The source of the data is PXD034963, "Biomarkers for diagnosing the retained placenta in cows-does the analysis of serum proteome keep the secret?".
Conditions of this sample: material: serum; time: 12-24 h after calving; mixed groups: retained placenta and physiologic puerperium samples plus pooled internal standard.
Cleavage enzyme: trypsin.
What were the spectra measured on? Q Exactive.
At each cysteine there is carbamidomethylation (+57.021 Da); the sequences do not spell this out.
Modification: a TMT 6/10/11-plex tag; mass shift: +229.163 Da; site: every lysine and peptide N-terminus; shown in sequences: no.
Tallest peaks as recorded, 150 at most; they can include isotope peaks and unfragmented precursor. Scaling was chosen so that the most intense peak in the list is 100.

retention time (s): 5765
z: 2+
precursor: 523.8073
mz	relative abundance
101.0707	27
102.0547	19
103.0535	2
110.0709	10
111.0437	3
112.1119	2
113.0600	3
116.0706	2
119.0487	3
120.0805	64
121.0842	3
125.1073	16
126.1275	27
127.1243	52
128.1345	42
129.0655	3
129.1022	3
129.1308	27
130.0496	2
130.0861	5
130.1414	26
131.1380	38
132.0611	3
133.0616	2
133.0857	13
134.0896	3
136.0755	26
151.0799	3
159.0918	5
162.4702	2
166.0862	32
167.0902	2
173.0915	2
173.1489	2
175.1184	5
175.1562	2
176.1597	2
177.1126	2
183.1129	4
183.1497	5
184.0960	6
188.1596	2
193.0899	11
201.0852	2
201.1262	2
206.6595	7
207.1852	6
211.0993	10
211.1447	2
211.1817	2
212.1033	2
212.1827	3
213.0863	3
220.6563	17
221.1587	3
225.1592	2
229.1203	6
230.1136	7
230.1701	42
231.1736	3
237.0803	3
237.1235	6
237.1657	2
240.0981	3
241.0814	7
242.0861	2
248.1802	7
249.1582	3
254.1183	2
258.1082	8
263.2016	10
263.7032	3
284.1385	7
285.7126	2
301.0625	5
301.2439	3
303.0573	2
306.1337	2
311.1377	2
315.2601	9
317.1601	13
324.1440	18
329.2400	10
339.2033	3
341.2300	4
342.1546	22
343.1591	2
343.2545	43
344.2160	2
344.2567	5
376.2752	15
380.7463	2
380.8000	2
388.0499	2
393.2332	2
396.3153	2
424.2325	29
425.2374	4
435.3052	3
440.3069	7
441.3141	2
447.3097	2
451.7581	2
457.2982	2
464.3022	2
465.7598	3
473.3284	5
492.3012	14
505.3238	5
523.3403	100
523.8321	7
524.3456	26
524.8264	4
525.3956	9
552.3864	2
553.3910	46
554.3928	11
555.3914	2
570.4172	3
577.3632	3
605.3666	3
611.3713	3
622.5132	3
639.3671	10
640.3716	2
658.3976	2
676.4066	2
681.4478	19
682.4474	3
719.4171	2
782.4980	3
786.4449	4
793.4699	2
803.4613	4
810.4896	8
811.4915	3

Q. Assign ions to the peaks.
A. y1 +F (166.09); y2 +A (237.12); b1 +L (343.25); b2 +P (440.31); b3 +I (553.39); b4 +Q (681.45); b5 +E (810.49); b5-NH3 (793.47); a1 (315.26); a5 (782.50); internal PIQ (339.20); imm(Q) (101.07); imm(E) (102.05); imm(F) (120.08); tag ion (230.17); tag reporter (126.13); tag reporter (127.12); tag reporter (128.13); tag reporter (129.13); tag reporter (130.14); tag reporter (131.14); imm(F) isotope (121.08); y1 isotope (167.09); tag ion isotope (231.17); b1 isotope (344.26); b2 isotope (441.31); b3 isotope (554.39); b3 2nd isotope (555.39); b4 isotope (682.45); b5 isotope (811.49)

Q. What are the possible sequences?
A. {"LPIQEAF": "95%"}

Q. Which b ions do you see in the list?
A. b1, b2, b3, b4 and b5.

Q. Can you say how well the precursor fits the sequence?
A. From the calculated m/z, 523.8078, an error of -1.0 ppm follows.